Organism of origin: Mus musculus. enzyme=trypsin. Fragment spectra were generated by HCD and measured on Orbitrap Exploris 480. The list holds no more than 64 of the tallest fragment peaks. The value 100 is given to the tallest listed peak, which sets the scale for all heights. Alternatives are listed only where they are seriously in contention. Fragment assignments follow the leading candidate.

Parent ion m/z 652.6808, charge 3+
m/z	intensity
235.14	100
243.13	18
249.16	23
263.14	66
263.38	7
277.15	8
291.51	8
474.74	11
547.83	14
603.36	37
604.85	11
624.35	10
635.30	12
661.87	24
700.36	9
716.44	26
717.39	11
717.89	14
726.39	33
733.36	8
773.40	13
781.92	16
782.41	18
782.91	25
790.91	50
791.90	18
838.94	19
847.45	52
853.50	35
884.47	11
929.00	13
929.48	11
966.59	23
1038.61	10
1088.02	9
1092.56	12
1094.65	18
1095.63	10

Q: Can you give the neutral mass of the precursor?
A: Computed: 1955.021 Da. Method: (m/z − 1.00728) × 3.

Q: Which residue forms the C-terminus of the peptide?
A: Lysine, symbol K.

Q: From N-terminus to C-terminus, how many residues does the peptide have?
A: Number of residues: 17.

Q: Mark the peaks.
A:
- 235.14: a2
- 243.13: int(LE)
- 263.14: b2
- 547.83: y10^2
- 603.36: y5
- 604.85: y11^2
- 661.87: y12^2
- 716.44: y6
- 717.39: y13-H2O^2
- 717.89: y13-H2O^2 isotope
- 726.39: y13^2
- 790.91: y14^2
- 838.94: y15-NH3^2
- 847.45: y15^2
- 853.50: y7
- 966.59: y8
- 1094.65: y10

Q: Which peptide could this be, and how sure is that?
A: VYLEENNGALHISNVRK
Estimated confidence: almost certain, 99%

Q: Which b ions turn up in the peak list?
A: b2.

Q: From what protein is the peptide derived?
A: CD48 antigen (Cd48, P18181), residues 84 to 100.